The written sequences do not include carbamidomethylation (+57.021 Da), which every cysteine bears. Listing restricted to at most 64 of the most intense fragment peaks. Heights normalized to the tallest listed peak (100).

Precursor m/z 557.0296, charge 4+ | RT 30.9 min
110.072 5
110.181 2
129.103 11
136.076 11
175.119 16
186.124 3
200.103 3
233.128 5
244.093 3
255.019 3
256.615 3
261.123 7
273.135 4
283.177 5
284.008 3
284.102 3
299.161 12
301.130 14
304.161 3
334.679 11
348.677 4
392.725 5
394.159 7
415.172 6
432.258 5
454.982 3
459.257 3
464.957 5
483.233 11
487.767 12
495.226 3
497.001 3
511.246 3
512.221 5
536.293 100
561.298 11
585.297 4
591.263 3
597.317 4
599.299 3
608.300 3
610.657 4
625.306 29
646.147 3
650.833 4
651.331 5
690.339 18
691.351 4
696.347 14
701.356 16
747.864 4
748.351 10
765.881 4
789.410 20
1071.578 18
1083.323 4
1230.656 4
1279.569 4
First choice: YHGGPLAQTNDPGKVEEKER
Match probability: 99%
Theoretical neutral mass: 2224.0873 Da
Mass error: +0.9 ppm
Bond coverage: 16 of 19
Protein match: Leucine-rich repeat and transmembrane domain-containing protein 1 (LRTM1, Q9HBL6)
Location: 320-339
Precursor neutral mass: 2224.089 Da
Order not fixed by the main ion series: Y1-H2, N10-D11
Fragment matches: 110.072: immonium H, 136.076: immonium Y, 175.119: y1, 186.124: int(GK), 200.103: int(AQ), 256.615: b5 2+, 273.135: a2, 283.177: int(PGK), 301.130: b2, 304.161: y2, 348.677: b7 2+, 415.172: b4, 432.258: y3, 459.257: y7 2+, 487.767: y8 2+, 511.246: b10-H2O 2+, 512.221: b5, 536.293: y9 2+, 561.298: y4, 585.297: y10-NH3 2+, 597.317: a6, 625.306: b6, 650.833: y11 2+, 651.331: y11 2+ 13C, 690.339: y5, 696.347: b7, 701.356: y12 2+, 789.410: y6, 1071.578: y9

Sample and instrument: The sample derives from Homo sapiens. Note that fragmentation was by HCD.